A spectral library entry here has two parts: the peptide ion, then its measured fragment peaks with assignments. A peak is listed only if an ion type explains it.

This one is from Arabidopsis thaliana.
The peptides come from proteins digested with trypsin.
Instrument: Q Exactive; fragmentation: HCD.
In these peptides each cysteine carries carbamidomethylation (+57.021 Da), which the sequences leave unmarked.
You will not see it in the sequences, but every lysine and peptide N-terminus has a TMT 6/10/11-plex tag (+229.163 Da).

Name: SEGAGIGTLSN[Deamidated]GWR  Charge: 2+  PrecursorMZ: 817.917
112.09 / 6 "immonium R-NH3"
158.09 / 7 "y1-NH3+"
159.09 / 5 "immonium W"
175.12 / 35 "y1+"
230.17 / 51 "cleaved tag"
317.20 / 13 "b1+"
344.17 / 8 "y2-NH3+"
418.22 / 100 "y3+"
446.24 / 8 "b2+"
503.27 / 13 "b3+"
515.23 / 6 "y4-H2O+"
516.21 / 6 "y4-NH3+"
533.24 / 15 "y4+"
574.30 / 14 "b4+"
631.32 / 16 "b5+"
716.41 / 9 "a6+"
744.42 / 10 "b6+"
801.43 / 7 "b7+"
808.91 / 9 "p-H2O++"
902.48 / 19 "b8+"
1015.55 / 6 "b9+"
1084.59 / 6 "b10-H2O+"
1189.60 / 8 "y12+"
1217.63 / 18 "b11+"
P(correct): 0.99